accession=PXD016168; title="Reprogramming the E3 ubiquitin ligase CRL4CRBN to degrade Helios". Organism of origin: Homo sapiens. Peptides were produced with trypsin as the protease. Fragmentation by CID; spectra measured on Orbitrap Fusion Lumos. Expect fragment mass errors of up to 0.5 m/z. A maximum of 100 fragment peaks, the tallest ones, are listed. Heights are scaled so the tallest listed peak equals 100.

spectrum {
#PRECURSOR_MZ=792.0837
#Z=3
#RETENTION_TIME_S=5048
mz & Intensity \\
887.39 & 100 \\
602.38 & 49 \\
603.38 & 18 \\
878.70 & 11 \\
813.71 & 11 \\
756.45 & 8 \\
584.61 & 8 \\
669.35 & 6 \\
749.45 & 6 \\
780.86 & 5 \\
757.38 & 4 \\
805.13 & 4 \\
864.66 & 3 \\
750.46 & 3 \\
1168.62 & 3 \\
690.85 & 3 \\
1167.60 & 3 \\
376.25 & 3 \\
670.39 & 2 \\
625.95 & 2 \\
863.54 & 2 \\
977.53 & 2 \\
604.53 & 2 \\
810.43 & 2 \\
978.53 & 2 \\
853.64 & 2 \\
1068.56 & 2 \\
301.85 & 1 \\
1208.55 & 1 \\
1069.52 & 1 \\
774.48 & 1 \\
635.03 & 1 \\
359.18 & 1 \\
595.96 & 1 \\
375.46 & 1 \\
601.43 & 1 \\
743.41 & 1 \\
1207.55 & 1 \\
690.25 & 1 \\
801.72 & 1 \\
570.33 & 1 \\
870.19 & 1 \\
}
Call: (+229.16)-EPNVSPSQVTENNFPEK(+229.16)
Estimated confidence: 99%
Other contenders: nothing close
Chemical formula: C98[13C]8H166N24[15N]2O35; Bond coverage: 10 of 16; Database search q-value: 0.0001; From protein: OTU domain-containing protein 4 (OTUD4, Q01804); Position in protein: 122-138
What each peak is: y1 at 376.25 | b3 at 570.33 | b9²⁺ at 584.61 | y3 at 602.38 | y3 13C at 603.38 | b10-H2O²⁺ at 625.95 | b4 at 669.35 | b4 13C at 670.39 | y4 at 749.45 | y4 13C at 750.46 | b5 at 756.45 | b5 13C at 757.38 | b13²⁺ at 813.71 | y5 at 863.54 | b14²⁺ at 887.39 | y6 at 977.53 | y6 13C at 978.53 | b8 at 1068.56 | b9 at 1167.60